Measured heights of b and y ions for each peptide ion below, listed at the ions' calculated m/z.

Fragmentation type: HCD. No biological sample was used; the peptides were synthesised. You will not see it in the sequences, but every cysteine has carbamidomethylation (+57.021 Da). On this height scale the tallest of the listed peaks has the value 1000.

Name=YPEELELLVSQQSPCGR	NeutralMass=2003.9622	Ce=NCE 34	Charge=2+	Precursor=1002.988
| Mass | Abundance | Ion |
| ----- | ----- | ----- |
| 175.119 | 264 | y1+ |
| 232.140 | 61 | y2+ |
| 261.123 | 335 | b2+ |
| 390.166 | 270 | b3+ |
| 489.224 | 382 | y4+ |
| 519.209 | 246 | b4+ |
| 576.256 | 322 | y5+ |
| 632.293 | 104 | b5+ |
| 704.314 | 165 | y6+ |
| 761.335 | 245 | b6+ |
| 808.409 | 55 | y14++ |
| 832.373 | 208 | y7+ |
| 874.419 | 85 | b7+ |
| 919.405 | 1000 | y8+ |
| 987.503 | 65 | b8+ |
| 1018.473 | 748 | y9+ |
| 1131.557 | 601 | y10+ |
| 1244.642 | 407 | y11+ |
| 1373.684 | 249 | y12+ |
| 1486.768 | 128 | y13+ |

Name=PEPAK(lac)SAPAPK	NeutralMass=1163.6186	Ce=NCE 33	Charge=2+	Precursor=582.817
| Mass | Abundance | Ion |
| ----- | ----- | ----- |
| 147.113 | 157 | y1+ |
| 227.103 | 336 | b2+ |
| 244.166 | 462 | y2+ |
| 315.203 | 169 | y3+ |
| 324.155 | 27 | b3+ |
| 412.255 | 273 | y4+ |
| 469.769 | 808 | y9++ |
| 483.293 | 48 | y5+ |
| 570.325 | 209 | y6+ |
| 753.378 | 77 | b7+ |
| 770.441 | 190 | y7+ |
| 841.478 | 165 | y8+ |
| 938.531 | 1000 | y9+ |
| 1067.573 | 56 | y10+ |

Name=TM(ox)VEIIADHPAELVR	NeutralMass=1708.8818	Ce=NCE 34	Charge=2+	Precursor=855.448
| Mass | Abundance | Ion |
| ----- | ----- | ----- |
| 175.119 | 206 | y1+ |
| 249.090 | 554 | b2+ |
| 274.187 | 23 | y2+ |
| 348.159 | 275 | b3+ |
| 387.271 | 92 | y3+ |
| 411.235 | 28 | y7++ |
| 477.201 | 323 | b4+ |
| 504.267 | 35 | y9++ |
| 516.314 | 32 | y4+ |
| 560.809 | 54 | y10++ |
| 587.351 | 38 | y5+ |
| 590.285 | 106 | b5+ |
| 617.351 | 24 | y11++ |
| 681.872 | 39 | y12++ |
| 684.404 | 461 | y6+ |
| 731.407 | 54 | y13++ |
| 821.463 | 1000 | y7+ |
| 936.490 | 239 | y8+ |
| 1007.527 | 553 | y9+ |
| 1026.492 | 20 | b9+ |
| 1120.611 | 536 | y10+ |
| 1233.695 | 243 | y11+ |
| 1362.738 | 222 | y12+ |
| 1461.806 | 158 | y13+ |

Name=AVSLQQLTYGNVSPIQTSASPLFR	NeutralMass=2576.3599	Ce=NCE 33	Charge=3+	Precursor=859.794
| Mass | Abundance | Ion |
| ----- | ----- | ----- |
| 171.113 | 136 | b2+ |
| 175.119 | 229 | y1+ |
| 258.145 | 138 | b3+ |
| 322.187 | 66 | y2+ |
| 371.229 | 54 | b4+ |
| 435.271 | 27 | y3+ |
| 499.287 | 72 | b5+ |
| 503.769 | 22 | y9++ |
| 532.324 | 334 | y4+ |
| 608.838 | 130 | y11++ |
| 619.356 | 344 | y5+ |
| 627.346 | 84 | b6+ |
| 652.354 | 73 | y12++ |
| 690.393 | 351 | y6+ |
| 740.430 | 123 | b7+ |
| 777.425 | 625 | y7+ |
| 787.420 | 27 | y15++ |
| 841.478 | 62 | b8+ |
| 878.473 | 931 | y8+ |
| 1004.541 | 47 | b9+ |
| 1006.532 | 799 | y9+ |
| 1061.563 | 61 | b10+ |
| 1119.616 | 185 | y10+ |
| 1175.605 | 75 | b11+ |
| 1216.668 | 1000 | y11+ |
| 1303.700 | 364 | y12+ |
| 1361.706 | 23 | b13+ |
| 1402.769 | 44 | y13+ |
| 1573.833 | 21 | y15+ |

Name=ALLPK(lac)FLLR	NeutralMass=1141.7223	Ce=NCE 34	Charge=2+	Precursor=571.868
| Mass | Abundance | Ion |
| ----- | ----- | ----- |
| 175.119 | 105 | y1+ |
| 185.128 | 394 | b2+ |
| 288.203 | 28 | y2+ |
| 298.213 | 25 | b3+ |
| 374.739 | 11 | y5++ |
| 401.287 | 30 | y3+ |
| 423.266 | 521 | y6++ |
| 479.808 | 63 | y7++ |
| 548.355 | 143 | y4+ |
| 748.472 | 132 | y5+ |
| 845.524 | 1000 | y6+ |
| 958.608 | 171 | y7+ |

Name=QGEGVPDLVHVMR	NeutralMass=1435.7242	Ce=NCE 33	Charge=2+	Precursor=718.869
| Mass | Abundance | Ion |
| ----- | ----- | ----- |
| 175.119 | 221 | y1+ |
| 186.087 | 41 | b2+ |
| 306.159 | 44 | y2+ |
| 315.130 | 50 | b3+ |
| 372.151 | 39 | b4+ |
| 405.228 | 19 | y3+ |
| 435.237 | 14 | y7++ |
| 471.220 | 29 | b5+ |
| 483.763 | 93 | y8++ |
| 542.287 | 117 | y4+ |
| 641.355 | 47 | y5+ |
| 754.439 | 178 | y6+ |
| 869.466 | 54 | y7+ |
| 895.452 | 97 | b9+ |
| 966.519 | 1000 | y8+ |
| 1065.587 | 32 | y9+ |
| 1122.609 | 112 | y10+ |
| 1251.651 | 33 | y11+ |
| 1308.673 | 19 | y12+ |